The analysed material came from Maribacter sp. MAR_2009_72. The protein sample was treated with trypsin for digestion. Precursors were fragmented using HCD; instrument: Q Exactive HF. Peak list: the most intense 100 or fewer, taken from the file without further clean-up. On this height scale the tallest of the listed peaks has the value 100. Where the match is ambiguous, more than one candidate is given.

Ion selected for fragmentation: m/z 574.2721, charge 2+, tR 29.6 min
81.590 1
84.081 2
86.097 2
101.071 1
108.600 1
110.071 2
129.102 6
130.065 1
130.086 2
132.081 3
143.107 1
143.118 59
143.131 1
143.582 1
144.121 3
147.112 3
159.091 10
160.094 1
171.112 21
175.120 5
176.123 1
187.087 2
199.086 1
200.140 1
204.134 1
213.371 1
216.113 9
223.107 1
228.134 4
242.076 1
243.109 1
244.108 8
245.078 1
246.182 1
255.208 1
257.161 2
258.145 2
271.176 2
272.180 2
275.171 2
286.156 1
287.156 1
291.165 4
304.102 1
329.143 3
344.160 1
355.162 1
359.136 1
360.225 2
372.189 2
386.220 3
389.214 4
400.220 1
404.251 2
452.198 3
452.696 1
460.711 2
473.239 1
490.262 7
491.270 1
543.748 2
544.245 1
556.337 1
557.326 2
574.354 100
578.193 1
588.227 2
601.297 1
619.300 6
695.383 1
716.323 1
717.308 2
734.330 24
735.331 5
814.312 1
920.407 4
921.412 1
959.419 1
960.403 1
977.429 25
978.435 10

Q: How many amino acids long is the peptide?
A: Residue count: 10.

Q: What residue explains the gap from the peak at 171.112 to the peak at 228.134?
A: The spacing of 57.022 matches glycine (G), whose residue mass is 57.021.

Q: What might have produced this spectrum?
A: AVGWDETNQK
Match confidence: 99%

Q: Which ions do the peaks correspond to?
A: 84.081 (Imm-K-NH3); 101.071 (Imm-Q); 129.102 (y1-H2O); 130.086 (y1-NH3); 143.118 (a2); 144.121 (a2 isotope); 147.112 (y1); 159.091 (Imm-W); 160.094 (Imm-W isotope); 171.112 (b2); 200.140 (a3); 216.113 (int. GW-CO); 228.134 (b3); 243.109 (int. NQ); 244.108 (int. GW); 245.078 (int. DE); 257.161 (y2-H2O); 258.145 (y2-NH3); 275.171 (y2); 359.136 (int. GWD); 372.189 (y3-NH3); 389.214 (y3); 452.198 (y7-NH3(2+)); 452.696 (y7-NH3(2+) isotope); 460.711 (y7(2+)); 473.239 (y4-NH3); 490.262 (y4); 491.270 (y4 isotope); 601.297 (y5-H2O); 619.300 (y5); 716.323 (y6-H2O); 717.308 (y6-NH3); 734.330 (y6); 735.331 (y6 isotope); 920.407 (y7); 921.412 (y7 isotope); 959.419 (y8-H2O); 960.403 (y8-NH3); 977.429 (y8); 978.435 (y8 isotope)

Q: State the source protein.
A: Cytochrome c551/c552 (SAMN05192545_2803, A0ABY0USN3, Maribacter dokdonensis), residues 341 to 350 (shared; other genes: 1).

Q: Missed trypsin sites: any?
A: No missed cleavages.

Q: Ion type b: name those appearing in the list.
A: b2 and b3.